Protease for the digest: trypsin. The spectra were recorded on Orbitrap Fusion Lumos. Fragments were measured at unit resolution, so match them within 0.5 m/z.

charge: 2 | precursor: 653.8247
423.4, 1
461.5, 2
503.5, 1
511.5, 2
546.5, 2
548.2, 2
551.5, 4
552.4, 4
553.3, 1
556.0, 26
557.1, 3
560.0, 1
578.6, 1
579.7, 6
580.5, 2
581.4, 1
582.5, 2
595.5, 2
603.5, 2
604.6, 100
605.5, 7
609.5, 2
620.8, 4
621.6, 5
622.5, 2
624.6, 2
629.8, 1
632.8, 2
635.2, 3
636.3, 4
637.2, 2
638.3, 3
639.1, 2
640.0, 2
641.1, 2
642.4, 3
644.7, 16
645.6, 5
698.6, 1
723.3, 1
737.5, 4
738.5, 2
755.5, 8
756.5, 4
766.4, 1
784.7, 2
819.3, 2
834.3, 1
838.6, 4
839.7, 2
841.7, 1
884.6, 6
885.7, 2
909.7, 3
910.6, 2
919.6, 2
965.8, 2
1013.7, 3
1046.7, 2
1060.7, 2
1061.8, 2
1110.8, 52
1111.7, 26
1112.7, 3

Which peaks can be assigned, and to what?
551.5 y4 | 755.5 y6 | 884.6 y7 | 1013.7 y8 | 1110.8 y9 | 556.0 y9++ | 604.6 y10++ | 552.4 b5 | 609.5 b6 | 756.5 b7 | 644.7 parent-H2O++ | 553.3 b5 M+1 | 885.7 y7 M+1 | 1111.7 y9 M+1

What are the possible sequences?
VPPEEGFYVNR
Est. probability: 99%

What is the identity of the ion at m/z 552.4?
The ion b5 accounts for m/z 552.4: the first 5 residues (VPPEE), charge 1+.

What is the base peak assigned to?
The annotation at m/z 604.6 is y10++, which stands for the last 10 residues (PPEEGFYVNR), charge 2+.

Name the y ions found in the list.
y4, y6, y7, y8, y9 and y10.

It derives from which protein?
AB hydrolase-1 domain-containing protein (SELMODRAFT_100780, D8RRV2), residues 138 to 148 (not unique: other genes encoding it, 1).